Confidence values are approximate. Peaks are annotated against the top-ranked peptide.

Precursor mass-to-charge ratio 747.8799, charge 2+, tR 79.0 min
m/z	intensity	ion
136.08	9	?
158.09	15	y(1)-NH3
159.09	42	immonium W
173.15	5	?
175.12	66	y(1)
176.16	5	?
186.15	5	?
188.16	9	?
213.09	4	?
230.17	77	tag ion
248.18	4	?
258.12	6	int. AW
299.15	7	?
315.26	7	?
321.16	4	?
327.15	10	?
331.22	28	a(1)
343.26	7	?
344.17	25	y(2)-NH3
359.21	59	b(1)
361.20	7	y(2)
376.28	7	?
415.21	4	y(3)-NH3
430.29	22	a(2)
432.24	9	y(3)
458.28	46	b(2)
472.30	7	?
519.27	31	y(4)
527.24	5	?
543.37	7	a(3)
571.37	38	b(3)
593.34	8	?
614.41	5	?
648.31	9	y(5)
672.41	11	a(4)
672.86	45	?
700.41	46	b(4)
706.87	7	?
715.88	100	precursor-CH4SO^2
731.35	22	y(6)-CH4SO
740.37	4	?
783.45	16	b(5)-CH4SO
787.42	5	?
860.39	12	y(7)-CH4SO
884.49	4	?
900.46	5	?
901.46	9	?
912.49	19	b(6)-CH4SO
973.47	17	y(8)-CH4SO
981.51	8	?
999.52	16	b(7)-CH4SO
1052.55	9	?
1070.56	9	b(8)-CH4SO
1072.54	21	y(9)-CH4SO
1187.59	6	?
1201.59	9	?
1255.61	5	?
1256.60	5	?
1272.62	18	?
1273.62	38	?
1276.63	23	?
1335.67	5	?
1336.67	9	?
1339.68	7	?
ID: (+229.16)-EVLEM(+15.99)ESAWR (99%)
Modifications: a TMT 6/10/11-plex tag on the N-terminus and oxidation on M5 | Chemical formula: C62[13C]4H104N15[15N]O21S | Calculated monoisotopic mass: 1493.7387 Da | Precursor error: +4.4 ppm | Explained intensity: 70% | Backbone bonds with an ion: 9 of 9 | From protein: Plectin (Plec, Q9QXS1) | Protein's organism: Mus musculus | Neutral mass: 1493.745 Da

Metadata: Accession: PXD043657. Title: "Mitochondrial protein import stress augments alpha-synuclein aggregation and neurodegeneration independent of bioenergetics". Origin (species): Mus musculus. Sample details: material: spinal cord, Triton X-100 insoluble fraction; extract: 0.5% Triton X-100 insoluble fraction. The enzyme used for digestion was trypsin. Which instrument? Orbitrap Fusion Lumos.